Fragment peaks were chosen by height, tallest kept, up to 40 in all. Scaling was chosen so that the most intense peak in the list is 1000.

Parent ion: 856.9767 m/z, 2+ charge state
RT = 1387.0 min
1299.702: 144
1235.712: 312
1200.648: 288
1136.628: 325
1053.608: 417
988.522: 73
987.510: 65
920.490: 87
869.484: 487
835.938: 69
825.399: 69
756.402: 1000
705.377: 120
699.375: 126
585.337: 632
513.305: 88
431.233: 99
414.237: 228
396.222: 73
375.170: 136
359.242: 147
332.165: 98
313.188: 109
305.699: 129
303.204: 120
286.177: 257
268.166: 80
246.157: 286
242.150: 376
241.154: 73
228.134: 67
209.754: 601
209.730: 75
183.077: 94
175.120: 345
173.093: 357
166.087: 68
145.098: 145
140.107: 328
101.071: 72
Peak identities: 175.120 y1 | 246.157 y2 | 359.242 y3 | 585.337 y5 | 699.375 y6 | 756.402 y7 | 869.484 y8 | 1053.608 y9 | 1200.648 y10 | 1299.702 y11 | 173.093 b2 | 286.177 b3 | 414.237 b4 | 513.305 b5 | 1235.712 y11-64 | 268.166 b3-18 | 396.222 b4-18 | 145.098 a2 | 228.134 internal QV | 242.150 internal LQ | 313.188 internal ALQ | 332.165 internal M(ox)K(prop) | 375.170 internal QVM(ox) | 431.233 internal VM(ox)K(prop) | 101.071 immonium Q
Putative peptide: TALQVM(ox)K(prop)LGNPEIAR - 90%
Mods: oxidation on M6 and propionylation on K7
Chemical formula: C74H129N21O23S
Calculated mass: 1711.9291 Da
Precursor mass error: +5.7 ppm
Explained intensity: 74%
Backbone bonds with an ion: 12 of 14
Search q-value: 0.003
Measured neutral mass: 1711.939 Da
Residues the ladder does not order: T1-A2, P11-E12

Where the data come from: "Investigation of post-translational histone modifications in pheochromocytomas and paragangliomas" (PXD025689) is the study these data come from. The sample was obtained from Homo sapiens. Proteins were subjected to digestion with trypsin. Data were collected on Q Exactive HF.